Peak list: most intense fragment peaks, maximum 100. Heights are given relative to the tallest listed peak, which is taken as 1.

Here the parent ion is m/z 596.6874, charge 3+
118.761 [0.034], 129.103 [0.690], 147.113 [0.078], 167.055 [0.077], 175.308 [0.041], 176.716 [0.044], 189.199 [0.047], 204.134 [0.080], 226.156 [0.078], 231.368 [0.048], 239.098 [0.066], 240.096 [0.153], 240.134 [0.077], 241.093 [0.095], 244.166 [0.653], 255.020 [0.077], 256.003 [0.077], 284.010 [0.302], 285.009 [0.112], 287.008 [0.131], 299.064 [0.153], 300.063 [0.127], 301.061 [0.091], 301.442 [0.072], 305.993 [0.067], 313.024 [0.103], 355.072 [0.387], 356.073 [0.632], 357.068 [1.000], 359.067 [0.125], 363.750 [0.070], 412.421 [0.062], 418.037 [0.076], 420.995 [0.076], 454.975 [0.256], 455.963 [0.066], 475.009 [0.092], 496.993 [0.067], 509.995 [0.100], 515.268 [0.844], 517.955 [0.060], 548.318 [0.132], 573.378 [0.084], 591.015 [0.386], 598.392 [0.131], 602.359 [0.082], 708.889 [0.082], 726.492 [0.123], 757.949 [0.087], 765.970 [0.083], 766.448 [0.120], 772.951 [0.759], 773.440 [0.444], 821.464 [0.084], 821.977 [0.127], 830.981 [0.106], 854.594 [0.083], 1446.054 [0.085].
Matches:
1. KQQEEYKKKVAALPK [99%]
PTMs: none; Formula: C81H138N22O23; Calculated monoisotopic mass: 1787.0305 Da; Mass error: +5.5 ppm; Source protein: Ubiquitin-like modifier-activating enzyme 5 (UBA5, Q9GZZ9)
Assignments: y1-H2O 129.103, y1 147.113, y2-H2O 226.156, b2-NH3 240.134, y2 244.166, y7++ 363.750, y10++ 573.378, precursor-NH3+++ 591.015, y6 598.392, y7 726.492, y13++ 766.448, b13++ 772.951, b14++ 821.464, y14-NH3++ 821.977, y8 854.594

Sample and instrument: This sample is of Homo sapiens origin. For digestion, trypsin was used. Method used for fragmentation: HCD.